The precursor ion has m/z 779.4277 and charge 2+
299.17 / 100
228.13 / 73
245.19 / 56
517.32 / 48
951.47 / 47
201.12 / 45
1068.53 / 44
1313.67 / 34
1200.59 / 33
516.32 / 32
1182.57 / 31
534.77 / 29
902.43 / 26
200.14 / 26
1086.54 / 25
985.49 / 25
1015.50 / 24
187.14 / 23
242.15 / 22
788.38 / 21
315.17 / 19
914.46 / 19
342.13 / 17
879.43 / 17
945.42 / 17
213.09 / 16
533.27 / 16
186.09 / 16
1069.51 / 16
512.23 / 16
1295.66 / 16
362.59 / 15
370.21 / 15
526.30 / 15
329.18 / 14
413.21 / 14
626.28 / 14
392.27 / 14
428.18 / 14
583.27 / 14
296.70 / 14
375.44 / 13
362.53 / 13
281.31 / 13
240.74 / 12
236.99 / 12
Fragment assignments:
y2 245.19
b2 228.13
b3 299.17
b5 526.30
b9 914.46
b10 985.49
b11 1086.54
b12 1200.59
b13 1313.67
b11-H2O 1068.53
b11-NH3 1069.51
b12-H2O 1182.57
b13-H2O 1295.66
a2 200.14
NA internal 186.09
LNS internal 315.17
TNL internal 329.18
NALN internal 413.21
Assignment: INALNSATEATNLIL, probability 99%
Formula: C67H116N18O24; Calculated monoisotopic mass: 1556.8410 Da; Precursor error: -0.1 ppm; Intensity explained: 50%; Backbone bonds with an ion: 8 of 14; Source protein: T-complex protein 1 subunit eta (CCT7, P42943); Residues: 504-518; Species: Saccharomyces cerevisiae; Precursor neutral mass: 1556.841 Da; Order taken from the database: I1-N2, L4-N5, S6-E9

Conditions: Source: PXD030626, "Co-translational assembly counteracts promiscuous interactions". Sample species: Saccharomyces cerevisiae. The sample: material: affinity pull-down eluate. Digestion: trypsin. Instrument = Orbitrap Fusion Lumos. The software merged each recognised isotope cluster into one peak at charge 1.